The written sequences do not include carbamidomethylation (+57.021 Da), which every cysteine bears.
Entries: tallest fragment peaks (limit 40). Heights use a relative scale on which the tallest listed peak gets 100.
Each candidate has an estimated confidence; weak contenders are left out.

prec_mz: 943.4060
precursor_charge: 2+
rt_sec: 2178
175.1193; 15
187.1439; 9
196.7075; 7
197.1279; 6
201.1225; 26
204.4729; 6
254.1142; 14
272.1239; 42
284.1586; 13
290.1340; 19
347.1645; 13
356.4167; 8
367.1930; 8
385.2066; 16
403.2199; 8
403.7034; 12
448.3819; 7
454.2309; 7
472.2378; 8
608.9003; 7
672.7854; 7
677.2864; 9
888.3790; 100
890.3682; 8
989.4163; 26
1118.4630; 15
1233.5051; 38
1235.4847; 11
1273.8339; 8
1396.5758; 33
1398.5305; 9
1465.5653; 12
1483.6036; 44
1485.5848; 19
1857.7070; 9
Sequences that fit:
* TSTLSYDETPNSNEGDR, secure
Modified residues: none
Matched intensity: 71%
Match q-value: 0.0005
Organism: Saccharomyces cerevisiae
Observed mass: 1884.797 Da
Peak assignments:
175.1193,y1 +R
347.1645,y3 +GD
677.2864,y6 +SNE
888.3790,y8 +PN
989.4163,y9 +T
1118.4630,y10 +E
1233.5051,y11 +D
1396.5758,y12 +Y
1483.6036,y13 +S
290.1340,b3 +TST
403.2199,b4 +L
1465.5653,y13-H2O
272.1239,b3-H2O
385.2066,b4-H2O
472.2378,b5-H2O
201.1225,internal-LS

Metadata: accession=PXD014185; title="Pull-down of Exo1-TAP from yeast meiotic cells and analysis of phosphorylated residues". This sample is of Saccharomyces cerevisiae origin. Sample conditions: strain: VBD2070; material: meiotic cells; genotype: ndt80 deletion, Exo1-TAP, inducible CDC5; treatment: CDC5 induction; time: 8 h 15 min in meiosis (1 h 15 min after CDC5 induction); medium: sporulation medium; extract: Exo1-TAP pull-down, excised gel band. Digest: trypsin. MS/MS on Q Exactive HF-X, fragmentation by HCD.